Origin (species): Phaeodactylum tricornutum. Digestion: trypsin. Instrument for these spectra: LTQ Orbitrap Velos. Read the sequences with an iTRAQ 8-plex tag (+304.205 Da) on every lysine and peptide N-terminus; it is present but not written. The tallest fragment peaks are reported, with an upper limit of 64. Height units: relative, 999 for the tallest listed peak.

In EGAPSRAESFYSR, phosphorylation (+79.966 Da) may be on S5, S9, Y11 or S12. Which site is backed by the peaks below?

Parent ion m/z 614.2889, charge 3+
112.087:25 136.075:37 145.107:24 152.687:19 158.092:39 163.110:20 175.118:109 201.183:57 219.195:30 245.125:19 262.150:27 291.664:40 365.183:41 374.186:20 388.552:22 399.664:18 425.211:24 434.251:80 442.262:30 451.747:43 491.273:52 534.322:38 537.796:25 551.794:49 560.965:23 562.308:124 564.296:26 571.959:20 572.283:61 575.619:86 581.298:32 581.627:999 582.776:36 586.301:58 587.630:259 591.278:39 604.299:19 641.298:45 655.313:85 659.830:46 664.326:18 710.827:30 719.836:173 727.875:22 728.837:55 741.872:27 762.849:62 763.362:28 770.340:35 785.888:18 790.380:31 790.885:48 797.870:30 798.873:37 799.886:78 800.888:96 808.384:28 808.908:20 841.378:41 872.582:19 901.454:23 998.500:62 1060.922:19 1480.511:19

Supporting ion data: y3 at 425.211 and y4 at 572.283. Fit: S9, not Y11. The site that agrees with y2 at 262.150, y3 at 425.211 and y4 at 572.283 is S9 and not S12. The ions b6++ at 451.747 and b8++ at 551.794 fit S9 and not S5. The site is S9, and the peptide is written EGAPSRAES(ph)FYSR.

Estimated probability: 99%
Marked peaks: immonium R-NH3 = 112.087; immonium Y = 136.075; y1-NH3 = 158.092; y1 = 175.118; y2-NH3 = 245.125; y2 = 262.150; y3 = 425.211; b1 = 434.251; b6++ = 451.747; b2 = 491.273; a3 = 534.322; b8++ = 551.794; b3 = 562.308; y4 = 572.283; parent-H3PO4+++ = 581.627; b9-H3PO4++ = 586.301; y10-H3PO4++ = 591.278; y5-H3PO4 = 641.298; y12-H3PO4++ = 655.313; b10-H3PO4++ = 659.830; y6-H3PO4 = 770.340; y7-H3PO4 = 841.378